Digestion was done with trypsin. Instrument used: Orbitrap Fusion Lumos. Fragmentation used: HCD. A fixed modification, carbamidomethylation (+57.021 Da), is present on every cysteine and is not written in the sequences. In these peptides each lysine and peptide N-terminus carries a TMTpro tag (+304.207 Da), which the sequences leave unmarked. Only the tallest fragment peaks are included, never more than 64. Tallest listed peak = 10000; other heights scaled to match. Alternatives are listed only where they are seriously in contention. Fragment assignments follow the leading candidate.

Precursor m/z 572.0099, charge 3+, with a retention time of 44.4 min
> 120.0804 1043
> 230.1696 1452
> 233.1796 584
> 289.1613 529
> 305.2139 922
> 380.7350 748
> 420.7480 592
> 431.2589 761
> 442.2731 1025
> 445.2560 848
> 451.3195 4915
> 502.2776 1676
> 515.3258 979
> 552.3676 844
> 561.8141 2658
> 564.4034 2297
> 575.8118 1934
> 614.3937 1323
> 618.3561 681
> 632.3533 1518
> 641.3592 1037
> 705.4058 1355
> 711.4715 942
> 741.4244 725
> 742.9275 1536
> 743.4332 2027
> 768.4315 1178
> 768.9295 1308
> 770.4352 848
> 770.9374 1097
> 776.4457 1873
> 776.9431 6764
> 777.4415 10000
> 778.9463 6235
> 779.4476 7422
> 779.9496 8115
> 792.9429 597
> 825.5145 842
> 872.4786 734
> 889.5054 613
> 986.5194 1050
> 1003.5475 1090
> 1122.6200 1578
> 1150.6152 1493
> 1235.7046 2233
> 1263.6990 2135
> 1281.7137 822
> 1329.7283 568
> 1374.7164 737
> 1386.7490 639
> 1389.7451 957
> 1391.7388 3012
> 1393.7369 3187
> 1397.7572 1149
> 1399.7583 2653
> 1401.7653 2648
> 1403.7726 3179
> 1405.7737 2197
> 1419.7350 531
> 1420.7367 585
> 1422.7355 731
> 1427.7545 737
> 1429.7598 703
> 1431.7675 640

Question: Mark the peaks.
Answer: 120.0804 is imm. F | 305.2139 is intact tag | 380.7350 is b4++ | 445.2560 is b5++ | 451.3195 is y1 | 502.2776 is b6++ | 515.3258 is b2-NH3 | 564.4034 is y2 | 575.8118 is b7++ | 614.3937 is b3-NH3 | 632.3533 is b8++ | 711.4715 is y3 | 743.4332 is b4-NH3 | 825.5145 is y4 | 872.4786 is b5-NH3 | 889.5054 is b5 | 986.5194 is b6-NH3 | 1003.5475 is b6 | 1122.6200 is a7 | 1150.6152 is b7 | 1235.7046 is a8 | 1263.6990 is b8

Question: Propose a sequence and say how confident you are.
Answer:
#1 ARVEENFLK	99%

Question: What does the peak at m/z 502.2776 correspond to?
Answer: Ion: b6++. m/z: 502.2776. Corresponds to the first 6 residues (ARVEEN), charge 2+.

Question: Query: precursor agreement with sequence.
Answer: +0.5 ppm, based on a calculated m/z of 572.0096.